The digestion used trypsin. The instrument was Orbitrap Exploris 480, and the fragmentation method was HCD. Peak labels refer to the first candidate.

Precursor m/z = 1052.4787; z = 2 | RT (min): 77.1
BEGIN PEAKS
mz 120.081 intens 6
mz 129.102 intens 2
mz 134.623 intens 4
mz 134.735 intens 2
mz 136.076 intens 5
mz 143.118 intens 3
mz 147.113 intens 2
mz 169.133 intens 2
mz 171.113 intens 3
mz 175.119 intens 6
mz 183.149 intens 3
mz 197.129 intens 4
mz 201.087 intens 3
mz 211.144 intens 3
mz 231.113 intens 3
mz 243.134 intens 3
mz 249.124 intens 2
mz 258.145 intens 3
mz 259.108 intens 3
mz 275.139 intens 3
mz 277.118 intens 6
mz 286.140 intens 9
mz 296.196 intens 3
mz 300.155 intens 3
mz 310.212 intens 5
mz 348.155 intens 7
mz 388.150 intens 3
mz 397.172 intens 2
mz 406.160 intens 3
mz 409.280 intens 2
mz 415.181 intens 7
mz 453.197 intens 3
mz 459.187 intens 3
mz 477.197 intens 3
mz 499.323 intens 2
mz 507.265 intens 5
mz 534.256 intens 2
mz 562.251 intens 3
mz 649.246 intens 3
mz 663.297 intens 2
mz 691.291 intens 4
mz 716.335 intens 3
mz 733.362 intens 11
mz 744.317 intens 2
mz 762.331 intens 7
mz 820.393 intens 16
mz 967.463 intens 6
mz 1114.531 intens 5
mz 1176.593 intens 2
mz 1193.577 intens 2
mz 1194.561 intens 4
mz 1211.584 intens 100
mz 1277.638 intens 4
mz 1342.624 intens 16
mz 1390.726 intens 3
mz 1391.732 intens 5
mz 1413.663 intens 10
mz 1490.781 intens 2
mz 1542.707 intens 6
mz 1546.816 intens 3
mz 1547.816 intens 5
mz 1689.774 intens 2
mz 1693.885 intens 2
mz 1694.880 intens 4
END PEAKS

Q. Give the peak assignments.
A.
m/z 175.119: y1 +R
m/z 507.265: y4 +NFA
m/z 733.362: y6 +PE
m/z 820.393: y7 +S
m/z 967.463: y8 +F
m/z 1114.531: y9 +F
m/z 1211.584: y10 +P
m/z 1342.624: y11 +M
m/z 1413.663: y12 +A
m/z 1542.707: y13 +E
m/z 1689.774: y14 +F
m/z 286.140: b3 +DGI
m/z 415.181: b4 +E
m/z 562.251: b5 +F
m/z 691.291: b6 +E
m/z 762.331: b7 +A
m/z 716.335: y6-NH3
m/z 1193.577: y10-H2O
m/z 1194.561: y10-NH3
m/z 663.297: y11-NH3++
m/z 397.172: b4-H2O
m/z 744.317: b7-H2O
m/z 258.145: a3
m/z 534.256: a5
m/z 143.118: internal-GI-CO
m/z 171.113: internal-GI
m/z 201.087: internal-EA
m/z 243.134: internal-IE
m/z 249.124: internal-EF-CO
m/z 259.108: internal-EF-H2O
m/z 277.118: internal-EF
m/z 300.155: internal-GIE
m/z 348.155: internal-FEA
m/z 388.150: internal-EFE-H2O
m/z 406.160: internal-EFE
m/z 477.197: internal-EFEA
m/z 120.081: imm(F)

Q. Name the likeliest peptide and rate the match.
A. DGIEFEAMPFFSPENFAR
Assignment confidence: confident, 99%